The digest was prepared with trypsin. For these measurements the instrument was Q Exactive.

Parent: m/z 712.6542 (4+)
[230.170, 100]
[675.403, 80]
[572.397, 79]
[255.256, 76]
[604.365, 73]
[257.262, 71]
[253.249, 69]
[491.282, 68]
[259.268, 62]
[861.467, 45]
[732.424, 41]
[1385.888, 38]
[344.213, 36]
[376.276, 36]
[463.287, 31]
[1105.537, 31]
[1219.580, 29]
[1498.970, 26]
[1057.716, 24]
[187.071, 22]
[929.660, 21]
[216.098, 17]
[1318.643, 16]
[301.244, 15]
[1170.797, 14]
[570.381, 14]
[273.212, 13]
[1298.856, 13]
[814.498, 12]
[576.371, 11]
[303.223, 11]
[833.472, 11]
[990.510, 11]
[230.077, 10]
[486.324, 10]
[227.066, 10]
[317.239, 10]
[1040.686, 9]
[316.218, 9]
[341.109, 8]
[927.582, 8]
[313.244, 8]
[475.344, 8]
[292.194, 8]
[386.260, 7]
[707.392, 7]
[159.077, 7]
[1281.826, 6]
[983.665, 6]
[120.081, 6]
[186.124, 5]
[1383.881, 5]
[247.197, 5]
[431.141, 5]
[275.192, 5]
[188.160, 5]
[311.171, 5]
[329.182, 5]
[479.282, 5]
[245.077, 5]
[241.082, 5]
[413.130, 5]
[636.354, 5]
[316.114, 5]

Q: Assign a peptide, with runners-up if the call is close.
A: (+229.16)-NFLAGEEDNVISQIQK(+229.16)QVK(+229.16) (0.90)

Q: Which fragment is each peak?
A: 376.276 [y1] | 475.344 [y2] | 344.213 [b1] | 491.282 [b2] | 604.365 [b3] | 675.403 [b4] | 732.424 [b5] | 861.467 [b6] | 990.510 [b7] | 1105.537 [b8] | 1219.580 [b9] | 1318.643 [b10] | 316.218 [a1] | 463.287 [a2] | 576.371 [a3] | 833.472 [a6] | 311.171 [internal ISQ-18] | 316.114 [internal GEE] | 329.182 [internal ISQ] | 431.141 [internal GEED] | 120.081 [imm(F)] | 230.170 [whole tag]

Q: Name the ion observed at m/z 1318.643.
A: m/z 1318.643 is labelled b10, which refers to the first 10 residues (NFLAGEEDNV), charge 1+.

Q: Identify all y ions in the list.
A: y1 and y2.

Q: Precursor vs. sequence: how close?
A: m/z calculated: 712.6600. Resulting error: -8.2 ppm.

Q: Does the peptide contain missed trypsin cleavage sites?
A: The count is 1, after K16.